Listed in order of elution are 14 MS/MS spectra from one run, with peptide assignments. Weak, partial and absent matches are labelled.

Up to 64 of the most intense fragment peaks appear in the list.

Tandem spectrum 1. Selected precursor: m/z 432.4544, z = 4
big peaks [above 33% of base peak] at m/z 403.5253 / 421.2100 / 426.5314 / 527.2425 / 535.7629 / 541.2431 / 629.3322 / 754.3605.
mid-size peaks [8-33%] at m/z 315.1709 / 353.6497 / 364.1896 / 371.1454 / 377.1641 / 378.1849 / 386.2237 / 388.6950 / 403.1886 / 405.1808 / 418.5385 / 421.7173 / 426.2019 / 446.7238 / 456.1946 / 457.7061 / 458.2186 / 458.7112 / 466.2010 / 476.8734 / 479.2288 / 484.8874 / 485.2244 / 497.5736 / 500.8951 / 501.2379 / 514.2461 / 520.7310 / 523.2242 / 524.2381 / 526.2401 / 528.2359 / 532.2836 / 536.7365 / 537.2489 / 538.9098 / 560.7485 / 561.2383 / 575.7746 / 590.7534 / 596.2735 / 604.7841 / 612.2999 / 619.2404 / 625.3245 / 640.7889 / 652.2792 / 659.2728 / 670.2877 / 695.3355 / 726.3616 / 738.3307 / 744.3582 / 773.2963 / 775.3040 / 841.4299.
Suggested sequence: INADKNDDPDPNRDK - high, 90%
PTMs: none; Formula: C69H111N23O29; Backbone bonds with an ion: 4 of 14; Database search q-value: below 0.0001
Fragment ions:
- y5^2+, 315.17
- y7^2+, 421.21
- y9-H2O^2+, 527.24
- y4, 532.28
- y5-NH3, 612.30
- y5, 629.33
- y6-H2O, 726.36
- y6, 744.36
- y7, 841.43

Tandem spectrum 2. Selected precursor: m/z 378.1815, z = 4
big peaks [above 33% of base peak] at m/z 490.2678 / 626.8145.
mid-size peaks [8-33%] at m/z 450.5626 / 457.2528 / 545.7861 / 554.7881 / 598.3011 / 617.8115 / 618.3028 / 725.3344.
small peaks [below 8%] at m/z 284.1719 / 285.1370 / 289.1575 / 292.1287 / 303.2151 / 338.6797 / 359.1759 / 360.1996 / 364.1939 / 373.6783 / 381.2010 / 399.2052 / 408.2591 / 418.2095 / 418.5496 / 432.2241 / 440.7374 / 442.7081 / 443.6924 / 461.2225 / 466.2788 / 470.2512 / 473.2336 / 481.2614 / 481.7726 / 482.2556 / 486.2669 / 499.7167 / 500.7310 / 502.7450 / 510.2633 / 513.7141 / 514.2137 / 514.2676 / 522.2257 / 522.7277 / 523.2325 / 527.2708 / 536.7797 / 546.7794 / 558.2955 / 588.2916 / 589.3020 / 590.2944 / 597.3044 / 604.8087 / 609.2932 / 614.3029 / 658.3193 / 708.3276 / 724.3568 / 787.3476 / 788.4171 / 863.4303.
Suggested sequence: C[+57.0215]PGSEVREEYKR - very high, 99%
PTMs: carbamidomethylation on C1; Formula: C62H100N20O22S; Backbone bonds with an ion: 9 of 11; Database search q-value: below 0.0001; Protein: Ketol-acid reductoisomerase (NADP(+)) (ilvC, A0A444VYI4); Location: 156-167
Fragment ions:
- y4-H2O^2+, 289.16
- y2, 303.22
- p-H2O^4+, 373.68
- y9^3+, 399.21
- y10^3+, 418.21
- y6-NH3^2+, 432.22
- y6^2+, 440.74
- y11^3+, 450.56
- y3, 466.28
- y7-H2O^2+, 481.26
- y7^2+, 490.27
- b9-H2O^2+, 513.71
- b9-NH3^2+, 514.21
- b9^2+, 522.73
- b9^2+ isotope, 523.23
- y8-H2O^2+, 545.79
- y8^2+, 554.79
- y9-H2O^2+, 589.30
- y9^2+, 598.30
- y10-H2O^2+, 617.81
- y10-NH3^2+, 618.30
- y10^2+, 626.81
- y5, 724.36
- y6-NH3, 863.43

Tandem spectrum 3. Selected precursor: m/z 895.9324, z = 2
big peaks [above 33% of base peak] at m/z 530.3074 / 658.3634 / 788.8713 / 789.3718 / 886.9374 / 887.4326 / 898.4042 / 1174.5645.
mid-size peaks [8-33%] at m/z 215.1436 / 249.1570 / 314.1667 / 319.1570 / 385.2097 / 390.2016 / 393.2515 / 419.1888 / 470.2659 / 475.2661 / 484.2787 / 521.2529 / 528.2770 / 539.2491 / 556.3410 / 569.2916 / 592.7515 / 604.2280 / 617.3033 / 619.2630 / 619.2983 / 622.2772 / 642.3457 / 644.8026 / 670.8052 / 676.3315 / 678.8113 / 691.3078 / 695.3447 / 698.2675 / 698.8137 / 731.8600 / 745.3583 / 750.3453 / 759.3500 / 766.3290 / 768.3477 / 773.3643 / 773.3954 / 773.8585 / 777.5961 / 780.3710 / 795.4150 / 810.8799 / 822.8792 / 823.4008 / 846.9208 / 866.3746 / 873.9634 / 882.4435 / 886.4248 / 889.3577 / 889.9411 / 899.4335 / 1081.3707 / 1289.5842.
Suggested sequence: TISTVDYESHQHFVK - very high, 99%
PTMs: none; Formula: C80H119N21O26; Backbone bonds with an ion: 12 of 14; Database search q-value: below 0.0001
Fragment ions:
- b4-H2O, 385.21
- y3, 393.25
- b5-H2O, 484.28
- y4, 530.31
- b6, 617.30
- b11-H2O^2+, 622.28
- y5, 658.36
- b12-NH3^2+, 691.31
- y12^2+, 745.36
- b13^2+, 773.36
- b7, 780.37
- y13^2+, 788.87
- y13^2+ isotope, 789.37
- y6, 795.42
- b14^2+, 822.88
- y7, 882.44
- p-H2O^2+, 886.94
- p-NH3^2+, 887.43
- y9, 1174.56
- y10, 1289.58

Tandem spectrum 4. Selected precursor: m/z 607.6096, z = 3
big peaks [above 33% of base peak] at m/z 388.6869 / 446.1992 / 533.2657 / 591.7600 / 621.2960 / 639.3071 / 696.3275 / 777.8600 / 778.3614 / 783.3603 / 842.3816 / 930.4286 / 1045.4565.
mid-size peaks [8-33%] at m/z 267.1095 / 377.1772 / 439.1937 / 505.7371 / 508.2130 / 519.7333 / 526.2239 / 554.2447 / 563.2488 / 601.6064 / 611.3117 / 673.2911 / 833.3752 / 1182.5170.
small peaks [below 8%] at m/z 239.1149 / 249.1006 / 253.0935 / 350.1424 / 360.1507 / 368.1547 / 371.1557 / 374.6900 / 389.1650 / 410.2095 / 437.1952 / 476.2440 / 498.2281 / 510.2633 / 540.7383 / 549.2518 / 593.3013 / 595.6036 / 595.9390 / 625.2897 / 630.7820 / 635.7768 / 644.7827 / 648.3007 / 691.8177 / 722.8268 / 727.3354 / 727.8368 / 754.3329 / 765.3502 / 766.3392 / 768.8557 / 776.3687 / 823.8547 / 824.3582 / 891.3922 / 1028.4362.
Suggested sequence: HETASIHDFSYGVSDR - very high, 99%
PTMs: none; Formula: C78H113N23O28; Backbone bonds with an ion: 15 of 15; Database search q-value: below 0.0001
Fragment ions:
- a2, 239.11
- b2-H2O, 249.10
- internal HD, 253.09
- b2, 267.11
- b3-H2O, 350.14
- y3-NH3, 360.15
- b3, 368.15
- y3, 377.18
- b7^2+, 388.69
- internal ETAS, 389.17
- b8-H2O^2+, 437.20
- b4, 439.19
- b8^2+, 446.20
- y4, 476.24
- a5, 498.23
- b5-H2O, 508.21
- b9^2+, 519.73
- b5, 526.22
- y5, 533.27
- b10-H2O^2+, 554.24
- b10^2+, 563.25
- y10^2+, 591.76
- p-H2O^3+, 601.61
- a6, 611.31
- b6-H2O, 621.30
- b11-H2O^2+, 635.78
- b6, 639.31
- b11^2+, 644.78
- y11^2+, 648.30
- b12^2+, 673.29
- y12^2+, 691.82
- y6, 696.33
- b13^2+, 722.83
- y13^2+, 727.34
- y13^2+ isotope, 727.84
- y7-H2O, 765.35
- b14^2+, 766.34
- y14-H2O^2+, 768.86
- b7, 776.37
- y14^2+, 777.86
- y14^2+ isotope, 778.36
- y7, 783.36
- b15^2+, 823.85
- b15^2+ isotope, 824.36
- y15-H2O^2+, 833.38
- y15^2+, 842.38
- b8, 891.39
- y8, 930.43
- y9-NH3, 1028.44
- y9, 1045.46
- y10, 1182.52

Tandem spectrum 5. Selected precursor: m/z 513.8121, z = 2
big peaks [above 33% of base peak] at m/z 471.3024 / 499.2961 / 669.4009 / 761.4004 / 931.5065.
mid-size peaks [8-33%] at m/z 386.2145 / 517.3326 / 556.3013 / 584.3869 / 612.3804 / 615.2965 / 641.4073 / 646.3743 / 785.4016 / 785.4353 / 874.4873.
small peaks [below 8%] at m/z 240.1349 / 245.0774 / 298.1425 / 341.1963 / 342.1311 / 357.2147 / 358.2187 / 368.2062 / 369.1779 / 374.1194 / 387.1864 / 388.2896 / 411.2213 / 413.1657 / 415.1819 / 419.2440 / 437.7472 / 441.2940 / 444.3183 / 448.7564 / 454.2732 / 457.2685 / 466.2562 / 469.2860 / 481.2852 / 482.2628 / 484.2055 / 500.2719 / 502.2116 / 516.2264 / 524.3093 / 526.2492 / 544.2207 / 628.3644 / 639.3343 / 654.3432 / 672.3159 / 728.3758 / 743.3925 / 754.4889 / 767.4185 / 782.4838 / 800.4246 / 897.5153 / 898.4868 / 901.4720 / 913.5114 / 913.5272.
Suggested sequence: IKDPEALLK - high, 90%
PTMs: none; Formula: C47H83N11O14; Backbone bonds with an ion: 7 of 8; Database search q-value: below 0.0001
Fragment ions:
- b3, 357.21
- y4, 444.32
- y8-NH3^2+, 448.76
- b4, 454.27
- y8^2+, 457.27
- b6, 654.34
- b7, 767.42
- y7, 785.44
- y8, 913.53

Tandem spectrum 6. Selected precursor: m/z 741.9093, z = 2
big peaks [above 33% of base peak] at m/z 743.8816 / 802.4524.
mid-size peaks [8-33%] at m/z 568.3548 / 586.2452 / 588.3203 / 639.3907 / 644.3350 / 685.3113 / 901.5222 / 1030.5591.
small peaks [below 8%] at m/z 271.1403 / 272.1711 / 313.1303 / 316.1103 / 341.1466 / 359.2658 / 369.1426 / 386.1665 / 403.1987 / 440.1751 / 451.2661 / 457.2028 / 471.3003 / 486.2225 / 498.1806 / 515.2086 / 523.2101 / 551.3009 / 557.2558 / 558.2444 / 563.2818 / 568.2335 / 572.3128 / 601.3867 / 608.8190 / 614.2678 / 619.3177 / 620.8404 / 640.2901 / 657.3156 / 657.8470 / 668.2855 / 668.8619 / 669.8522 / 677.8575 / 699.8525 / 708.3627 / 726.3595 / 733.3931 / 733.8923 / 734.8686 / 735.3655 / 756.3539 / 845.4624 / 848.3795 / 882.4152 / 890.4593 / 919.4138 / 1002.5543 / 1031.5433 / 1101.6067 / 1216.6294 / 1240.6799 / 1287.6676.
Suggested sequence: KNPLGQEDIEIVK - high, 90%
PTMs: none; Formula: C65H111N17O22; Backbone bonds with an ion: 9 of 12; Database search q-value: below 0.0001
Fragment ions:
- y3, 359.27
- y10^2+, 572.31
- y5, 601.39
- b11^2+, 619.32
- y11^2+, 620.84
- b12^2+, 668.86
- y12^2+, 677.86
- p-NH3^2+, 733.39
- p-NH3^2+ isotope, 733.89
- y7, 845.46
- b8, 882.42
- y9, 1030.56
- y11, 1240.68

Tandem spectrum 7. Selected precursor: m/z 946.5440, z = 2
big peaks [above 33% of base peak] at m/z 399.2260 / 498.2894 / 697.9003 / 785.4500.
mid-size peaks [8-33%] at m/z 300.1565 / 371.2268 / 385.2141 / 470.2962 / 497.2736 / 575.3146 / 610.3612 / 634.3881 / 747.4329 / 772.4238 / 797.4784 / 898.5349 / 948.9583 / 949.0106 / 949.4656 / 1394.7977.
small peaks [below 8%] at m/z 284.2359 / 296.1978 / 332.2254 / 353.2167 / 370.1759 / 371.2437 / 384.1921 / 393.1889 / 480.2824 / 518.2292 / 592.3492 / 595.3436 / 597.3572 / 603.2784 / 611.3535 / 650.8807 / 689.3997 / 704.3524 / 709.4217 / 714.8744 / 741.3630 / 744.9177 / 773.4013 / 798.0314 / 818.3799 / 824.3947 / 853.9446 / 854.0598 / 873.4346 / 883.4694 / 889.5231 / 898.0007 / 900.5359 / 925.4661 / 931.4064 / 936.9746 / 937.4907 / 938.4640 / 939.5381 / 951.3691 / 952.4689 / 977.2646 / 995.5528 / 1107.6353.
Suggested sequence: DAIVVPSQAIIPIQDGKK - high, 90%
PTMs: none; Formula: C85H146N22O26; Backbone bonds with an ion: 8 of 17; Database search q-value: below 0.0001
Fragment ions:
- internal VVP, 296.20
- b3, 300.16
- y3, 332.23
- a4, 371.23
- b4, 399.23
- a5, 470.30
- b5-H2O, 480.28
- internal PSQAI, 497.27
- b5, 498.29
- y5, 575.31
- b6, 595.34
- y11-NH3^2+, 597.36
- y13-NH3^2+, 689.40
- y13^2+, 697.90
- y14^2+, 747.43
- y7, 785.45
- y8, 898.53
- b11, 1107.64
- y13, 1394.80

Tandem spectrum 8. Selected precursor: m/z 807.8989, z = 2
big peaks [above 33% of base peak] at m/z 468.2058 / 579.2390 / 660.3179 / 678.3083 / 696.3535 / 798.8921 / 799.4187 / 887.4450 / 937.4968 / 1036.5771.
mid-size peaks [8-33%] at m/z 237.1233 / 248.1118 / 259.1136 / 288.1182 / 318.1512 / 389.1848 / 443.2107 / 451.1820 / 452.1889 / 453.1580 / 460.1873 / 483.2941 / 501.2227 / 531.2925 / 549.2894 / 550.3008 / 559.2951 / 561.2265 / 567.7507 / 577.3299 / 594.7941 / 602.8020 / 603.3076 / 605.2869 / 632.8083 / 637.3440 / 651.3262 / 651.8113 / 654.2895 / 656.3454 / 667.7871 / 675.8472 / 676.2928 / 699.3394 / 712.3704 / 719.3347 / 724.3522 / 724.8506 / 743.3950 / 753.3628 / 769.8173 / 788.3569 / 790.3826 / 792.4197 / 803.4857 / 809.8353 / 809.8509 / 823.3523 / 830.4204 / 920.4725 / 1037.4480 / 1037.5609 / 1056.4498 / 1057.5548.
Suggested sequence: YTADQVQIFDLSSK - high, 90%
PTMs: none; Formula: C72H111N17O25; Backbone bonds with an ion: 6 of 13; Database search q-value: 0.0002
Fragment ions:
- a2, 237.12
- internal TAD, 288.12
- b4, 451.18
- y5, 549.29
- b5-H2O, 561.23
- b5, 579.24
- y12^2+, 675.85
- b6, 678.31
- y6, 696.35
- b7-H2O, 788.36
- y7-NH3, 792.42
- p-H2O^2+, 798.89
- y8-NH3, 920.47
- y8, 937.50

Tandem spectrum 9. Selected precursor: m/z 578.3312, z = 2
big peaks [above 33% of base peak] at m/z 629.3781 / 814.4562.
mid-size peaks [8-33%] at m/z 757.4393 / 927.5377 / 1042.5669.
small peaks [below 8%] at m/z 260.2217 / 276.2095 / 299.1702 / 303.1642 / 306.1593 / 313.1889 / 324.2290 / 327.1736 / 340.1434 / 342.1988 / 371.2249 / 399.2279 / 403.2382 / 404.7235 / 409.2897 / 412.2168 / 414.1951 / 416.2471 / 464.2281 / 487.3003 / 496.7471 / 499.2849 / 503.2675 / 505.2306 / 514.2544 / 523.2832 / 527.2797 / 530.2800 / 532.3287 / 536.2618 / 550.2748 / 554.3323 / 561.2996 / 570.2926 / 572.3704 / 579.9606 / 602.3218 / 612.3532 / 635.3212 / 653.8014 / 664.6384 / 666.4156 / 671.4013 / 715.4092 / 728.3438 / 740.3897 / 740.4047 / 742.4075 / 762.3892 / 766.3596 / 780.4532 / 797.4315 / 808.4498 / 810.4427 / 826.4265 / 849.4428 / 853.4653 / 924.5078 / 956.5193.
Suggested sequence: LDIGQPLLMR - very high, 99%
PTMs: none; Formula: C51H90N14O14S; Backbone bonds with an ion: 7 of 9; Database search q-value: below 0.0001
Fragment ions:
- internal IGQ, 299.17
- y2, 306.16
- internal PLL, 324.23
- b3, 342.20
- a4, 371.22
- b4, 399.23
- internal DIGQ, 414.20
- a5, 499.28
- b5, 527.28
- y4, 532.33
- y5-NH3, 612.35
- y5, 629.38
- y6-NH3, 740.40
- y6, 757.44
- y7-NH3, 797.43
- y7, 814.46
- y8, 927.54
- y9, 1042.57

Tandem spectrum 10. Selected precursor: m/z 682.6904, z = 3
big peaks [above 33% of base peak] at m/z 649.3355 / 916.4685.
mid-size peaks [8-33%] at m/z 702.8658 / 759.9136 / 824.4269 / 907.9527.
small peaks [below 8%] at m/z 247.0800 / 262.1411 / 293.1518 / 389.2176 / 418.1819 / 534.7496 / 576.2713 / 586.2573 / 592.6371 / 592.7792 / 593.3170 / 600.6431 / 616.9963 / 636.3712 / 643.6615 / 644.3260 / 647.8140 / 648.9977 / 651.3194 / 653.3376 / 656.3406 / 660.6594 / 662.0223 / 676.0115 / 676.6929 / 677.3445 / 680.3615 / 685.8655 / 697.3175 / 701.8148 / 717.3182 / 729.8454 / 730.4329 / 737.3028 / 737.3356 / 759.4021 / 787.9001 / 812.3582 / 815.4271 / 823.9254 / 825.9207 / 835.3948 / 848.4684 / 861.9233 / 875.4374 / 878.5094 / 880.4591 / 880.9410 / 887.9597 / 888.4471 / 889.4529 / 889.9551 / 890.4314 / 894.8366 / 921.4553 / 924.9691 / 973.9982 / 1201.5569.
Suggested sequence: TIGQELFNHEFVNSALVK - high, 90%
PTMs: none; Formula: C93H144N24O28; Backbone bonds with an ion: 6 of 17; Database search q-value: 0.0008
Fragment ions:
- b10-H2O^2+, 576.27
- p-H2O^3+, 676.69
- y12^2+, 702.87
- y7, 730.43
- y13^2+, 759.40
- y14-NH3^2+, 815.43
- y14^2+, 823.93
- y14^2+ isotope, 824.43
- b15-H2O^2+, 835.39
- y15^2+, 887.96
- y16-NH3^2+, 907.95
- y16^2+, 916.47

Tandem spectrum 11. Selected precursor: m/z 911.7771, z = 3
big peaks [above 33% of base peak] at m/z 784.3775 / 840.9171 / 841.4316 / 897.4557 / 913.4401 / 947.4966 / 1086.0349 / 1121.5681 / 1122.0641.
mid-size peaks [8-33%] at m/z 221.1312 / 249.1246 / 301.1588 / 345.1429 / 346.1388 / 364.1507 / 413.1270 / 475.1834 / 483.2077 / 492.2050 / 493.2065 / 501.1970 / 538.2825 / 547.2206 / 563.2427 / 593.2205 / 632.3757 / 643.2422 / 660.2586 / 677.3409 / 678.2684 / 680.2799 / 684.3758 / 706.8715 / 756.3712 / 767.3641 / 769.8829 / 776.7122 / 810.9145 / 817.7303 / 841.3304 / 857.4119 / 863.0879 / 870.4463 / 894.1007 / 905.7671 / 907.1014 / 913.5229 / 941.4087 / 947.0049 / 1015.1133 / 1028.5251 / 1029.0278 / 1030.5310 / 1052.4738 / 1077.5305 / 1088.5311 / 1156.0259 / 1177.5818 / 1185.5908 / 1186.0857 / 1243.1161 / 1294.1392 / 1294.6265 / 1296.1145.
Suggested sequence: FTDQADYVILGTGYHYQEPQFLK - high, 90%
PTMs: none; Formula: C128H181N29O38; Backbone bonds with an ion: 10 of 22; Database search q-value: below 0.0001
Fragment ions:
- a2, 221.13
- b2, 249.12
- b3-H2O, 346.14
- b3, 364.15
- b4-NH3, 475.18
- b4, 492.21
- b5, 563.24
- y5, 632.38
- b6-H2O, 660.26
- b6, 678.27
- y13^2+, 784.38
- y14^2+, 840.92
- b7, 841.33
- y15^2+, 897.46
- p-H2O^3+, 905.77
- y16^2+, 947.00
- y17^2+, 1028.53
- y17^2+ isotope, 1029.03
- y18-NH3^2+, 1077.53
- y18^2+, 1086.03
- y19^2+, 1121.57
- y19^2+ isotope, 1122.06
- y20^2+, 1185.59
- y20^2+ isotope, 1186.09
- y21^2+, 1243.12

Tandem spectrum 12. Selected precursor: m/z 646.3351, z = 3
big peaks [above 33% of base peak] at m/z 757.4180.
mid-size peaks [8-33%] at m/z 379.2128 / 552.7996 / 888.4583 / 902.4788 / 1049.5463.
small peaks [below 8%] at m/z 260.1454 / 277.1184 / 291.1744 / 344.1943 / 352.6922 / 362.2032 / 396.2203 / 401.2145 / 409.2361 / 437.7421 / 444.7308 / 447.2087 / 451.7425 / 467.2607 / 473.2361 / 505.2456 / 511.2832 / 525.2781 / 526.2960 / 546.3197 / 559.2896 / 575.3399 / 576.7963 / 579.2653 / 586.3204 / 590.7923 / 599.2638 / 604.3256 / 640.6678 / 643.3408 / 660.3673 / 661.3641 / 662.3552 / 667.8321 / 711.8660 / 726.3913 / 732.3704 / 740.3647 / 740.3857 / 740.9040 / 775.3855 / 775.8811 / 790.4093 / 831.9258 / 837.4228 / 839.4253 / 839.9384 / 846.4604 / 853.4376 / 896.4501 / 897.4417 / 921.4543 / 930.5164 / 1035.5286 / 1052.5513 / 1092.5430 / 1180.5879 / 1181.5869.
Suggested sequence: MKPFVELGFMPNALASGK - very high, 99%
PTMs: none; Formula: C89H141N21O23S2; Backbone bonds with an ion: 10 of 17; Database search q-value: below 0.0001
Fragment ions:
- b2, 260.15
- y4-H2O, 344.19
- y4, 362.20
- y8^2+, 379.21
- internal PNAL, 396.22
- y9^2+, 444.73
- b8^2+, 451.74
- internal PNALA, 467.26
- internal PFVE, 473.24
- b9^2+, 525.28
- y6, 546.32
- internal PFVEL, 586.32
- b10^2+, 590.79
- p-NH3^3+, 640.67
- y7-NH3, 643.34
- y7, 660.37
- y13^2+, 667.83
- b6, 732.37
- y8-NH3, 740.39
- y8, 757.42
- y16^2+, 839.43
- y9, 888.46
- b8, 902.48
- y10, 1035.53
- b9, 1049.55
- y11, 1092.54
- b10, 1180.59

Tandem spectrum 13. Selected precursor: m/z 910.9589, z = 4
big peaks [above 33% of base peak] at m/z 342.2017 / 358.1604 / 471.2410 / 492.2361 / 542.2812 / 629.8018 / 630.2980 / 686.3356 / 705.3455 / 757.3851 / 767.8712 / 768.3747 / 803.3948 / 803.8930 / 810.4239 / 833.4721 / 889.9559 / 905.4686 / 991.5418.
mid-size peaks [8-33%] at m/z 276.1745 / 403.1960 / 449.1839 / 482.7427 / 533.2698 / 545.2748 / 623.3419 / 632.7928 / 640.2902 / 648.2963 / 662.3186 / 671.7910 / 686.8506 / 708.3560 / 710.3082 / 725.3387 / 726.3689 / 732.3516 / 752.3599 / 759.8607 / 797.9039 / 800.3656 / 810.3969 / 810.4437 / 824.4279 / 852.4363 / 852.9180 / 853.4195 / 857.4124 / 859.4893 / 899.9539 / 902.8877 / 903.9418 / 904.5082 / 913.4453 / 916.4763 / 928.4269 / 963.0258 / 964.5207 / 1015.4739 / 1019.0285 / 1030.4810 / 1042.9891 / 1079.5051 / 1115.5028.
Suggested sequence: LEVPNADLENYIYAVSALSQTQTESAPIEFSIK - low, 60%
Fragment ions:
- b3, 342.20
- y5, 623.34
- y7, 833.47
- b8, 852.44
- y16^2+, 889.96
- y8, 904.51
- y17-H2O^2+, 916.48
- y9, 991.54

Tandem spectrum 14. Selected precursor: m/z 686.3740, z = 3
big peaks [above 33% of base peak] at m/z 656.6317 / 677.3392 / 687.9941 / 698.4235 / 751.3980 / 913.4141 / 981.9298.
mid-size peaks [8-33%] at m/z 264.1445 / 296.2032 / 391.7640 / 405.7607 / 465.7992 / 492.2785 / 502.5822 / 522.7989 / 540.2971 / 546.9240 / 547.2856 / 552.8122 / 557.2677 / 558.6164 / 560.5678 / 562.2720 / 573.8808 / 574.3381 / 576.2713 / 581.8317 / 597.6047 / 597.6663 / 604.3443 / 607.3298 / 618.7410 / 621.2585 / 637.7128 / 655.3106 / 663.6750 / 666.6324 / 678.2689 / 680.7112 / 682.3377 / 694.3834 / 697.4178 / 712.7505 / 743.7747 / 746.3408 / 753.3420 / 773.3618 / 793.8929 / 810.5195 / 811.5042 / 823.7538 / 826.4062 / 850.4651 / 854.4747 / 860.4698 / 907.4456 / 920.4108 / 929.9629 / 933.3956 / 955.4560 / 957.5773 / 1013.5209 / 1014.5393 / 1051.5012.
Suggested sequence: VKEGAVLIFSYVGFASIEK - high, 90%
PTMs: none; Formula: C98H153N21O27; Backbone bonds with an ion: 7 of 18; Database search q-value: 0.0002
Fragment ions:
- b8^2+, 405.76
- b10^2+, 522.80
- b11^2+, 604.34
- y6-NH3, 677.34
- p-NH3^3+, 680.71
- y6, 694.38
- b7, 697.42
- y7, 751.40
- b8, 810.52
- y8, 850.47
- b9, 957.58
- y9, 1013.52

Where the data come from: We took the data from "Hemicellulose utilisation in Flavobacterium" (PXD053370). The sample was taken from Flavobacterium sp. F52. Recorded for this sample: strain: DSM2064 (UW101); material: whole cells; medium: minimal A medium with xyloglucan. Digestion of the proteins employed trypsin. MS/MS acquired on Orbitrap Fusion.